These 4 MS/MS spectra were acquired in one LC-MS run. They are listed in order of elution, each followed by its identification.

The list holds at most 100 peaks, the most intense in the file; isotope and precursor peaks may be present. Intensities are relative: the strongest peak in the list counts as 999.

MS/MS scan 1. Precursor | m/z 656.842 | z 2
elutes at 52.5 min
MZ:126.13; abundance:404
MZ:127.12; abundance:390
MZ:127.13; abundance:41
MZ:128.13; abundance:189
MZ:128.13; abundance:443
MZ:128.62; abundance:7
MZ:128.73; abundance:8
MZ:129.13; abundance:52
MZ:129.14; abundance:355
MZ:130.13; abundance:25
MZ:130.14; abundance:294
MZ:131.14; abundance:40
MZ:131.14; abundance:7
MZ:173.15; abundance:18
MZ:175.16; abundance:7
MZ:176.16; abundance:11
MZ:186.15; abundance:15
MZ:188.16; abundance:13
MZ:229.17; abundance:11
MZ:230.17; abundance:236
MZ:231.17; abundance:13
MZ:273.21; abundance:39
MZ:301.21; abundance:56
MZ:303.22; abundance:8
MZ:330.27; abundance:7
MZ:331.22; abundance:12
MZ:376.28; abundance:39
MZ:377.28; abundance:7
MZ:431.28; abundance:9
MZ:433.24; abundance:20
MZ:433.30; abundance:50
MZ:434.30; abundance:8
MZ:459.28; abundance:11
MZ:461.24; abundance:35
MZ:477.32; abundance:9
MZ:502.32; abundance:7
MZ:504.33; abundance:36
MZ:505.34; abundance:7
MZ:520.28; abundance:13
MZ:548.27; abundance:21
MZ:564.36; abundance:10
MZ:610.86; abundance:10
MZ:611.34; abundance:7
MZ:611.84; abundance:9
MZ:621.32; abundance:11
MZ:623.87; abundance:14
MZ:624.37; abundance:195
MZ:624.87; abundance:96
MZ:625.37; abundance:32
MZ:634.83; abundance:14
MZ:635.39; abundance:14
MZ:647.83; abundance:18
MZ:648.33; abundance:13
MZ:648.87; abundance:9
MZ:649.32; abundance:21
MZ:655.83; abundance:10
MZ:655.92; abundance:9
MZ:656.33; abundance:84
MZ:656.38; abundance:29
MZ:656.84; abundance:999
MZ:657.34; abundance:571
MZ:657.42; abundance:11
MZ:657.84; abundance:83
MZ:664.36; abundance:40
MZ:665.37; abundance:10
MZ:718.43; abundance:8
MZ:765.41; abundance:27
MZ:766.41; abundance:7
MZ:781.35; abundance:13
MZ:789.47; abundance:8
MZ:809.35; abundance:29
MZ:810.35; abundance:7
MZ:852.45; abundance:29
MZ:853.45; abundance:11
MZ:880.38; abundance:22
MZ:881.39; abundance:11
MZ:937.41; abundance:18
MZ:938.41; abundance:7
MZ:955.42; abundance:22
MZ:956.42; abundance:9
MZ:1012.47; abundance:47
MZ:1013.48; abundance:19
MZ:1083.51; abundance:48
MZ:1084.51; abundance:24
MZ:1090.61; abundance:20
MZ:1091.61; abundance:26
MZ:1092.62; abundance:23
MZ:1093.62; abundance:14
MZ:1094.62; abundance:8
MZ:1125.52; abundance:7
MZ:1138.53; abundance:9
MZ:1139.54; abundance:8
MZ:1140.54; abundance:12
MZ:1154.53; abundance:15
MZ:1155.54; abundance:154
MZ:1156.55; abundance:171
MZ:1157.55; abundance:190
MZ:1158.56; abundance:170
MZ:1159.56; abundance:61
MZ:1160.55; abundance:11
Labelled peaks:
m/z 376.28: y1 +K(+229.16)
m/z 433.30: y2 +G
m/z 504.33: y3 +A
m/z 664.36: y4 +C(+57.02)
m/z 765.41: y5 +T
m/z 852.45: y6 +S
m/z 1012.47: y7 +C(+57.02)
m/z 301.21: b1 +(+229.16)-A
m/z 461.24: b2 +C(+57.02)
m/z 548.27: b3 +S
m/z 649.32: b4 +T
m/z 809.35: b5 +C(+57.02)
m/z 880.38: b6 +A
m/z 937.41: b7 +G
m/z 273.21: a1
m/z 433.24: a2
m/z 520.28: a3
m/z 621.32: a4
m/z 781.35: a5
m/z 647.83: p-H2O^2
m/z 656.84: p^2
m/z 230.17: intact tag
m/z 126.13: reporter
m/z 127.12: reporter
m/z 127.13: reporter
m/z 128.13: reporter
m/z 128.13: reporter
m/z 129.13: reporter
m/z 129.14: reporter
m/z 130.13: reporter
m/z 130.14: reporter
m/z 131.14: reporter
m/z 131.14: reporter
m/z 231.17: intact tag+i
m/z 377.28: y1+i
m/z 434.30: y2+i
m/z 505.34: y3+i
m/z 648.33: p-H2O^2+i
m/z 657.34: p^2+i
m/z 657.84: p^2+2i
m/z 665.37: y4+i
m/z 766.41: y5+i
m/z 810.35: b5+i
m/z 853.45: y6+i
m/z 881.39: b6+i
m/z 938.41: b7+i
m/z 1013.48: y7+i
Proposed peptide: (+229.16)-AC(+57.02)STC(+57.02)AGK(+229.16), confident
Explained intensity: 74%
Protein match: Ferredoxin-1 (petF, P0A3D2)
Species: Synechococcus elongatus
Precursor neutral mass: 1311.669 Da

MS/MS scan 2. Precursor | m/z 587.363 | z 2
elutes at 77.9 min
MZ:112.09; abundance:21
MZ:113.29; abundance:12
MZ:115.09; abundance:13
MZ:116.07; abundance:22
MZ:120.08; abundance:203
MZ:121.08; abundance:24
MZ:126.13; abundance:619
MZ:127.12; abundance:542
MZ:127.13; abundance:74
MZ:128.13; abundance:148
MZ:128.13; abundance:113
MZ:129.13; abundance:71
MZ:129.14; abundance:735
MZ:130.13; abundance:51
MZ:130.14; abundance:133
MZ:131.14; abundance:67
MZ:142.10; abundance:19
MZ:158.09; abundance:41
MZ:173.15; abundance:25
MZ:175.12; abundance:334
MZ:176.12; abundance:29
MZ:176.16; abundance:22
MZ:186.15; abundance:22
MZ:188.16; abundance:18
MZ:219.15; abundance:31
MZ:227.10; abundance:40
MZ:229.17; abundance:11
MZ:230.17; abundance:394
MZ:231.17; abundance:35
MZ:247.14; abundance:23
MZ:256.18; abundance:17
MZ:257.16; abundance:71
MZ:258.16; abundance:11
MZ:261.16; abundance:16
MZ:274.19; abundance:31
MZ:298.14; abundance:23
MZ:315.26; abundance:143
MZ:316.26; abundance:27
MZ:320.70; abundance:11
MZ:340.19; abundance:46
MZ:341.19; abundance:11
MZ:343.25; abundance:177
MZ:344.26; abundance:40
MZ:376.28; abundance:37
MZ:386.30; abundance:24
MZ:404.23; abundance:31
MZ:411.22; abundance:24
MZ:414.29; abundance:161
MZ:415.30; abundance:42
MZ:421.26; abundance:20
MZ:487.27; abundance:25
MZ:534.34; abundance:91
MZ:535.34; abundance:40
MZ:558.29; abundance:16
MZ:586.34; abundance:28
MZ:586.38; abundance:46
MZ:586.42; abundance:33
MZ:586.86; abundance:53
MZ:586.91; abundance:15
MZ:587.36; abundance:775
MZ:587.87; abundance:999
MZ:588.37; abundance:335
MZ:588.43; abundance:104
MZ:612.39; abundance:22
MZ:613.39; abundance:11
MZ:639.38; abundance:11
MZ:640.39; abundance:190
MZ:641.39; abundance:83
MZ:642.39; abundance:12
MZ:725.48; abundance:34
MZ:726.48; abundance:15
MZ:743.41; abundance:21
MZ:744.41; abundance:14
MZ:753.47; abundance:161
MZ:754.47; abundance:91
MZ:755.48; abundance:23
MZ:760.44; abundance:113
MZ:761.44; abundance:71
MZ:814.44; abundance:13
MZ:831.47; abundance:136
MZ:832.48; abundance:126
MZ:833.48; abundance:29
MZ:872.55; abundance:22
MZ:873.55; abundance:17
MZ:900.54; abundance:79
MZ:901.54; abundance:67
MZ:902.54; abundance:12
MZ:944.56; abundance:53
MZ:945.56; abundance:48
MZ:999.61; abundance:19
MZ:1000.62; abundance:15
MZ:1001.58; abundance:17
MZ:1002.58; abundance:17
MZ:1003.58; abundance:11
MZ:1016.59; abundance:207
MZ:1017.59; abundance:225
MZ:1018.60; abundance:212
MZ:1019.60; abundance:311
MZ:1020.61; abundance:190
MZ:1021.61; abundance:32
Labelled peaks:
m/z 175.12: y1 +R
m/z 274.19: y2 +V
m/z 421.26: y3 +F
m/z 534.34: y4 +L
m/z 760.44: y6 +PE
m/z 831.47: y7 +A
m/z 343.25: b1 +(+229.16)-I
m/z 414.29: b2 +A
m/z 640.39: b4 +PE
m/z 753.47: b5 +L
m/z 900.54: b6 +F
m/z 999.61: b7 +V
m/z 158.09: y1-NH3
m/z 256.18: y2-H2O
m/z 257.16: y2-NH3
m/z 404.23: y3-NH3
m/z 743.41: y6-NH3
m/z 814.44: y7-NH3
m/z 315.26: a1
m/z 386.30: a2
m/z 612.39: a4
m/z 725.48: a5
m/z 872.55: a6
m/z 587.36: p^2
m/z 219.15: int(FV-CO)
m/z 227.10: int(PE)
m/z 247.14: int(FV)
m/z 261.16: int(LF)
m/z 298.14: int(APE)
m/z 340.19: int(PEL)
m/z 411.22: int(APEL)
m/z 112.09: imm(R-NH3)
m/z 120.08: imm(F)
m/z 230.17: intact tag
m/z 126.13: reporter
m/z 127.12: reporter
m/z 127.13: reporter
m/z 128.13: reporter
m/z 128.13: reporter
m/z 129.13: reporter
m/z 129.14: reporter
m/z 130.13: reporter
m/z 130.14: reporter
m/z 131.14: reporter
m/z 121.08: imm(F)+i
m/z 176.12: y1+i
m/z 231.17: intact tag+i
m/z 258.16: y2-NH3+i
m/z 316.26: a1+i
m/z 341.19: int(PEL)+i
m/z 344.26: b1+i
m/z 415.30: b2+i
m/z 535.34: y4+i
m/z 587.87: p^2+i
m/z 588.37: p^2+2i
m/z 613.39: a4+i
m/z 641.39: b4+i
m/z 642.39: b4+2i
m/z 726.48: a5+i
m/z 744.41: y6-NH3+i
m/z 754.47: b5+i
m/z 755.48: b5+2i
m/z 761.44: y6+i
m/z 832.48: y7+i
m/z 833.48: y7+2i
m/z 873.55: a6+i
m/z 901.54: b6+i
m/z 902.54: b6+2i
m/z 1000.62: b7+i
Proposed peptide: (+229.16)-IAPELFVR, confident
Explained intensity: 82%
Protein match: Carboxymethylenebutenolidase (Synpcc7942_0969, Q31PM0)
Species: Synechococcus elongatus
Precursor neutral mass: 1172.711 Da

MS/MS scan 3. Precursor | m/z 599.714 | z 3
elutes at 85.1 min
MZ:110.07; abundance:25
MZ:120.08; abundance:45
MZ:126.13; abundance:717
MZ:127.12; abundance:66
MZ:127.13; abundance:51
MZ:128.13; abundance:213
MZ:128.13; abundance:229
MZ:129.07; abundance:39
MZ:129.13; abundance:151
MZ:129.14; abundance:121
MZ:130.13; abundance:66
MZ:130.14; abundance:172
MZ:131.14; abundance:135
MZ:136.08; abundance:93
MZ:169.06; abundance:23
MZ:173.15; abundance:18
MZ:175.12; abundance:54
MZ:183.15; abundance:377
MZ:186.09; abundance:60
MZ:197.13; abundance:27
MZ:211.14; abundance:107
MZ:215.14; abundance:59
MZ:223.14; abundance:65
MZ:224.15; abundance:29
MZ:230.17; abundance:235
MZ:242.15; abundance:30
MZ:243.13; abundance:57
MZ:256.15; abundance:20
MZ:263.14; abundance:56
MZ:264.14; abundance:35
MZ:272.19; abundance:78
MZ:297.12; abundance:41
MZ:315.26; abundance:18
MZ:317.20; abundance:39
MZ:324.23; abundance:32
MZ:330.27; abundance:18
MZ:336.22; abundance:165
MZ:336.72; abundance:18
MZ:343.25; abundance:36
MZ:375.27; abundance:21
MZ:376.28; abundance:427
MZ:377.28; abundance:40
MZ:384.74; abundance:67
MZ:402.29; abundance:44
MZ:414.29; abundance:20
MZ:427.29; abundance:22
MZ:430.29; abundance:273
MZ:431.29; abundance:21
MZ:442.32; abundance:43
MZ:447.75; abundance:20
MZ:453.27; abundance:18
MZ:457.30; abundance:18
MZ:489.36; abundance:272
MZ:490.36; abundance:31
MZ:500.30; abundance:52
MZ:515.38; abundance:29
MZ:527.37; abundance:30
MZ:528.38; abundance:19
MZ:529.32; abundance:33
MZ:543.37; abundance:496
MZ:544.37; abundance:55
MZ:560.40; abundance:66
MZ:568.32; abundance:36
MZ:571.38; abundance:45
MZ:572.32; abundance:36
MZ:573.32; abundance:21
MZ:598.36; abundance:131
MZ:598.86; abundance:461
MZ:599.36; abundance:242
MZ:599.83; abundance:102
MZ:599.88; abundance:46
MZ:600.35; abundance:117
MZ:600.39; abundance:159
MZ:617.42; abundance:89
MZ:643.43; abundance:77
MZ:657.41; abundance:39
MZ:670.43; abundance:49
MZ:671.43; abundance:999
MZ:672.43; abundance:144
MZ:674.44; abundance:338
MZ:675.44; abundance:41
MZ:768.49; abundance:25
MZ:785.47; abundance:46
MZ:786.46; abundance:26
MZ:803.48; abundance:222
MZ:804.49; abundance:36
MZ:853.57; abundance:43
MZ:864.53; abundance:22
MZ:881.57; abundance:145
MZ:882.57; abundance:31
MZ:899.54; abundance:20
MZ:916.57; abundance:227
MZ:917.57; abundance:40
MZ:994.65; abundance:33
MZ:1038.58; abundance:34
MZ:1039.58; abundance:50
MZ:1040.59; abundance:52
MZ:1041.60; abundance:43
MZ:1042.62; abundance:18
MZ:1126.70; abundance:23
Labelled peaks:
m/z 376.28: y1 +K(+229.16)
m/z 489.36: y2 +I
m/z 617.42: y3 +Q
m/z 674.44: y4 +G
m/z 803.48: y5 +E
m/z 916.57: y6 +L
m/z 1126.70: y8 +PI
m/z 317.20: b1 +(+229.16)-S
m/z 430.29: b2 +I
m/z 543.37: b3 +L
m/z 671.43: b4 +Q
m/z 768.49: b5 +P
m/z 881.57: b6 +I
m/z 994.65: b7 +L
m/z 657.41: y4-NH3
m/z 785.47: y5-H2O
m/z 786.46: y5-NH3
m/z 899.54: y6-NH3
m/z 864.53: b6-NH3
m/z 402.29: a2
m/z 515.38: a3
m/z 643.43: a4
m/z 853.57: a6
m/z 183.15: int(PI-CO)
m/z 186.09: int(GQ)
m/z 211.14: int(PI)
m/z 215.14: int(LE-CO)
m/z 242.15: int(LQ)
m/z 243.13: int(LE)
m/z 324.23: int(PIL)
m/z 453.27: int(PILE)
m/z 230.17: intact tag
m/z 126.13: reporter
m/z 127.12: reporter
m/z 127.13: reporter
m/z 128.13: reporter
m/z 128.13: reporter
m/z 129.13: reporter
m/z 129.14: reporter
m/z 130.13: reporter
m/z 130.14: reporter
m/z 131.14: reporter
m/z 377.28: y1+i
m/z 431.29: b2+i
m/z 490.36: y2+i
m/z 544.37: b3+i
m/z 672.43: b4+i
m/z 675.44: y4+i
m/z 804.49: y5+i
m/z 882.57: b6+i
m/z 917.57: y6+i
Proposed peptide: (+229.16)-SILQPILEGQIK(+229.16), confident
Explained intensity: 71%
Precursor neutral mass: 1796.120 Da

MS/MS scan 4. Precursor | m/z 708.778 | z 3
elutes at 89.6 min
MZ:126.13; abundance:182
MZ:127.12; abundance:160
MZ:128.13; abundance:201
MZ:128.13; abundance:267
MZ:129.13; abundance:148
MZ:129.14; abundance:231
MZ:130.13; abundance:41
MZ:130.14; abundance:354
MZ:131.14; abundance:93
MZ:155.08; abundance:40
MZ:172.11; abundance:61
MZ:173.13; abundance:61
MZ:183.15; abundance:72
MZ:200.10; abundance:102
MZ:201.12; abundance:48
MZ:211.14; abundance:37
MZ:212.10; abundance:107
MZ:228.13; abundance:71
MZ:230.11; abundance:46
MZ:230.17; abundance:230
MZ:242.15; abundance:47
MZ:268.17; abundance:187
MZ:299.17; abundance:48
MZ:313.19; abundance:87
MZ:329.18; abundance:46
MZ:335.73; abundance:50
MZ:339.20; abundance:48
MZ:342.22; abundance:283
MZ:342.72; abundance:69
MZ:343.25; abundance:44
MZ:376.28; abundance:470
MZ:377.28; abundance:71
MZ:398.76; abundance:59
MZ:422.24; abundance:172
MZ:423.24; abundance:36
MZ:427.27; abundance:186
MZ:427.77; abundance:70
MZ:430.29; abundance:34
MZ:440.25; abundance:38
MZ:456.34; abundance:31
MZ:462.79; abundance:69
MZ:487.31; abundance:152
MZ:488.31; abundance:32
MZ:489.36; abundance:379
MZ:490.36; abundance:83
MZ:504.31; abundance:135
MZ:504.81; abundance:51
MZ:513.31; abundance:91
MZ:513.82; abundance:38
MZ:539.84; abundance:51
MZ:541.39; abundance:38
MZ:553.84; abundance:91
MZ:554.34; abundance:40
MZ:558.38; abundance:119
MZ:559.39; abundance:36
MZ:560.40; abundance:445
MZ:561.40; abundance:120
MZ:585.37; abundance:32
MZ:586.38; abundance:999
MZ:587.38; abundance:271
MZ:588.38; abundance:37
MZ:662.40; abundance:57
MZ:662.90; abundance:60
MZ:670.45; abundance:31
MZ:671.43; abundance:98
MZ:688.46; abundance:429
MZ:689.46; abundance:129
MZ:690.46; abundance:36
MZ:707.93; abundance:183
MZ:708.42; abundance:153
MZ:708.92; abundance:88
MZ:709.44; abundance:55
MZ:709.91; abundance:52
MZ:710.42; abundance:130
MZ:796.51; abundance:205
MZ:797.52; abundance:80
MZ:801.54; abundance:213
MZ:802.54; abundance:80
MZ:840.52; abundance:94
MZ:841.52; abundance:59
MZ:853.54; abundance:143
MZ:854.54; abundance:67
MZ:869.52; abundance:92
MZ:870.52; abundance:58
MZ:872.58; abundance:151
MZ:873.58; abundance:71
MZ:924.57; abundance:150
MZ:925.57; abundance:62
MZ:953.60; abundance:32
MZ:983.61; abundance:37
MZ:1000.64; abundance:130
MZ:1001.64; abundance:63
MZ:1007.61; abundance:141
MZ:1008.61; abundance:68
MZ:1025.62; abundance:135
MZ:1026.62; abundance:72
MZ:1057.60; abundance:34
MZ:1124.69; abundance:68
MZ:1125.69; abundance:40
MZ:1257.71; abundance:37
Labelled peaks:
m/z 376.28: y1 +K(+229.16)
m/z 489.36: y2 +I
m/z 560.40: y3 +A
m/z 688.46: y4 +Q
m/z 801.54: y5 +I
m/z 872.58: y6 +A
m/z 1000.64: y7 +Q
m/z 430.29: b2 +(+229.16)-SL
m/z 487.31: b3 +G
m/z 586.38: b4 +V
m/z 796.51: b6 +PI
m/z 853.54: b7 +G
m/z 924.57: b8 +A
m/z 1025.62: b9 +T
m/z 1124.69: b10 +V
m/z 670.45: y4-H2O
m/z 671.43: y4-NH3
m/z 983.61: y7-NH3
m/z 1007.61: b9-H2O
m/z 558.38: a4
m/z 172.11: int(QA-CO)
m/z 173.13: int(TV-CO)
m/z 183.15: int(PI-CO)
m/z 200.10: int(QA)
m/z 201.12: int(TV)
m/z 211.14: int(PI)
m/z 212.10: int(GAT-H2O)
m/z 228.13: int(VQ)
m/z 230.11: int(GAT)
m/z 242.15: int(IQ)
m/z 268.17: int(PIG)
m/z 299.17: int(VQA)
m/z 313.19: int(QAI)
m/z 329.18: int(TVQ)
m/z 339.20: int(PIGA)
m/z 440.25: int(PIGAT)
m/z 230.17: intact tag
m/z 126.13: reporter
m/z 127.12: reporter
m/z 128.13: reporter
m/z 128.13: reporter
m/z 129.13: reporter
m/z 129.14: reporter
m/z 130.13: reporter
m/z 130.14: reporter
m/z 131.14: reporter
m/z 377.28: y1+i
m/z 488.31: b3+i
m/z 490.36: y2+i
m/z 559.39: a4+i
m/z 561.40: y3+i
m/z 587.38: b4+i
m/z 588.38: b4+2i
m/z 689.46: y4+i
m/z 690.46: y4+2i
m/z 797.52: b6+i
m/z 802.54: y5+i
m/z 854.54: b7+i
m/z 873.58: y6+i
m/z 925.57: b8+i
m/z 1001.64: y7+i
m/z 1008.61: b9-H2O+i
m/z 1026.62: b9+i
m/z 1125.69: b10+i
Proposed peptide: (+229.16)-SLGVPIGATVQAIQAIK(+229.16), confident
Explained intensity: 76%
Protein match: Allophycocyanin beta chain (apcB, P06113)
Species: Synechococcus sp.
Precursor neutral mass: 2123.312 Da

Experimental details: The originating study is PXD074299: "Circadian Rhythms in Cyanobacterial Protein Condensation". The sample under study is from Synechococcus elongatus PCC 7942 = FACHB-805. Recorded for this sample: strain: PCC 7942; time: dusk; extract: insoluble pellet fraction. Proteolysis: trypsin. MS2 spectra: HCD, acquired on Orbitrap Fusion Lumos.